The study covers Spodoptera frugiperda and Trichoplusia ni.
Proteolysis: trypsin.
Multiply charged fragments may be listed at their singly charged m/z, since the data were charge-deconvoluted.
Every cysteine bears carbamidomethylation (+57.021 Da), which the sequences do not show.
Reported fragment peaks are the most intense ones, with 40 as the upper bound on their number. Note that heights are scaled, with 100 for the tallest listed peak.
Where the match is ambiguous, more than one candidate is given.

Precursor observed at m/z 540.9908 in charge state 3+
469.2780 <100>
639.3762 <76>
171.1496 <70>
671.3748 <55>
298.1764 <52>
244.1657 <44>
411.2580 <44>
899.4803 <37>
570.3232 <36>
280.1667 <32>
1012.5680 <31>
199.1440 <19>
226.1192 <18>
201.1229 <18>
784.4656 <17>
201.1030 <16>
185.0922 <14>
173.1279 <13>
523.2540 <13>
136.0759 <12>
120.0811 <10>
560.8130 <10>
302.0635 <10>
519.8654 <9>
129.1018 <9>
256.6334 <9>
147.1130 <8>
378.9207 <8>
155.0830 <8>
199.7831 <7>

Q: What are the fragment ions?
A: y1 = 147.11; y2 = 244.17; y4 = 469.28; y5 = 570.32; y6 = 671.37; y7 = 784.47; y8 = 899.48; y9 = 1012.57; b2 = 199.14; y1-H2O = 129.10; a2 = 171.15; SL-CO internal = 173.13; PS internal = 185.09; SL internal = 201.12; PQ internal = 226.12; PSL-H2O internal = 280.17; PSL internal = 298.18; PSLL internal = 411.26; PSLLLD internal = 639.38

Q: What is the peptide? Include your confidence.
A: VVPSLLLDLTTPQPK, near certain

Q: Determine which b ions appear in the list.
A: b2.

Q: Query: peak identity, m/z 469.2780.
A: The ion at m/z 469.2780 is y4, corresponding to the last 4 residues (PQPK), charge 1+.

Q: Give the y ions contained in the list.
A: y1, y2, y4, y5, y6, y7, y8 and y9.